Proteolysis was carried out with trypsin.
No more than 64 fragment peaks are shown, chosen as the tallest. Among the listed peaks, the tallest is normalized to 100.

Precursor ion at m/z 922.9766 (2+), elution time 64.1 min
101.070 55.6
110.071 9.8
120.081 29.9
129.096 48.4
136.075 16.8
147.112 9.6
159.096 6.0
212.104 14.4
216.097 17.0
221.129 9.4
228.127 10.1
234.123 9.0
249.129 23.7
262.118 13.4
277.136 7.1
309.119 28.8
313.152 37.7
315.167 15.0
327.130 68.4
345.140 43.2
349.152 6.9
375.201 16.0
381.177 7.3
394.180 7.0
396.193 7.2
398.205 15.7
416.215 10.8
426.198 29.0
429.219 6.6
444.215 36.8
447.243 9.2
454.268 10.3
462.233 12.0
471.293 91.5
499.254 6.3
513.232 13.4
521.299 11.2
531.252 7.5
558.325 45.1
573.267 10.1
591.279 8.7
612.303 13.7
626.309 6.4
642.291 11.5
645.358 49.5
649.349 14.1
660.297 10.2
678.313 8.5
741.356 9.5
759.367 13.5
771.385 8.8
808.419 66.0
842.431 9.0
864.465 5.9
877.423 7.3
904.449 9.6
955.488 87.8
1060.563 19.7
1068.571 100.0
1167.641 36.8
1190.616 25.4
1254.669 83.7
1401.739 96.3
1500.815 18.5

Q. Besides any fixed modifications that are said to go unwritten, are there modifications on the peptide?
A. No, none.

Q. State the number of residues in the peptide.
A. It has 16 residues.

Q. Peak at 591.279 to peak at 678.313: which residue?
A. The separation is 87.034, consistent with serine (S) at residue mass 87.032.

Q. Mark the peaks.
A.
mz,ion
101.070,imm. Q
120.081,imm. F
136.075,imm. Y
147.112,y1
212.104,int PN
216.097,int SQ
315.167,int SQV
327.130,b3-H2O
345.140,b3
375.201,int QVF
426.198,b4-H2O
454.268,y4-NH3
462.233,int SQVF
471.293,y4
558.325,y5
573.267,b5-H2O
591.279,b5
645.358,y6
660.297,b6-H2O
678.313,b6
759.367,b7-H2O
808.419,y7
955.488,y8
1068.571,y9
1167.641,y10
1254.669,y11
1401.739,y12
1500.815,y13

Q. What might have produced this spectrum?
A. ESQVFSVLFYSSPNLK
P(correct): 99%

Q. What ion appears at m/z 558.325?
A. What appears at m/z 558.325 is y5, namely the last 5 residues (SPNLK), charge 1+.

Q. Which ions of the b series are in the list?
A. b3, b5 and b6.

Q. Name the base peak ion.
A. m/z: 1068.571 | Ion: y9 | Description: the last 9 residues (LFYSSPNLK), charge 1+